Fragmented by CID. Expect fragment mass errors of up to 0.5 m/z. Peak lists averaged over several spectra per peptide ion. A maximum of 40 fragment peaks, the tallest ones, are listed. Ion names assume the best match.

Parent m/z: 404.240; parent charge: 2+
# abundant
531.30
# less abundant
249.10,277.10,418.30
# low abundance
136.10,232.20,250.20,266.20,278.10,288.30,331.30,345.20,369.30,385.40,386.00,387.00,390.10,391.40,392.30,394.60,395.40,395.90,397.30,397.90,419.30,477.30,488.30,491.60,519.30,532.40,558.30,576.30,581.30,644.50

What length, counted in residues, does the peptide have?
Its length is 7 residues.

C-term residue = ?
Residue: arginine (R).

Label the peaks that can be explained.
232.20,y2+
249.10,a2+
277.10,b2+
331.30,y3+
390.10,b3+
395.40,parent-H2O++
418.30,y4+
419.30,y4+ 13C
531.30,y5+
532.40,y5+ 13C

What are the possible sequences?
YLISVGR
ID confidence: confident, 99%
Alternatives: none in contention

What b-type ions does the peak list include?
b2 and b3.

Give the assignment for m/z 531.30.
m/z 531.30 represents y5+, namely the last 5 residues (ISVGR), charge 1+.

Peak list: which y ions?
y2, y3, y4 and y5.